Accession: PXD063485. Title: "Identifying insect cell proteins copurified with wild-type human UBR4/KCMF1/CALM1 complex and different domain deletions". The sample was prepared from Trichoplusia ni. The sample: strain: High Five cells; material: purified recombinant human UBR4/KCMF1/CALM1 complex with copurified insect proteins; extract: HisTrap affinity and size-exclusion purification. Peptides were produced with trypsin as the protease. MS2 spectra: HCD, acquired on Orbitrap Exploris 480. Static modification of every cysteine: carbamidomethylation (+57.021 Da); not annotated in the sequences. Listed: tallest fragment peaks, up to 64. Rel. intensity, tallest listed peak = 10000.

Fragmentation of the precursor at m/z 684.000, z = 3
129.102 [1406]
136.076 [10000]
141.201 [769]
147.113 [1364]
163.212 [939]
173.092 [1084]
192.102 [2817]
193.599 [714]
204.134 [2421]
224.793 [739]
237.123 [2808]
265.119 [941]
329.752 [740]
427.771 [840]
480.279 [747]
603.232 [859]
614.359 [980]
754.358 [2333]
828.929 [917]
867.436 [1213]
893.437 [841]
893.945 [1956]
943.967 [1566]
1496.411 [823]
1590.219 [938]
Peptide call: YTENVRFCIICNYLGK, 0.99
Modifications: only the fixed ones
Elemental formula: C91H140N24O26S2
Calculated mass: 2048.9812 Da
Protein's organism: Trichoplusia ni
Precursor neutral mass: 2048.978 Da
Identified fragments: 136.076 imm. Y | 237.123 a2 | 204.134 y2 | 754.358 y6 | 943.967 y15²⁺ | 129.102 y1-H2O | 147.113 y1 | 867.436 y7 | 265.119 b2 | 828.929 y13²⁺ | 893.437 y14²⁺ | 480.279 y4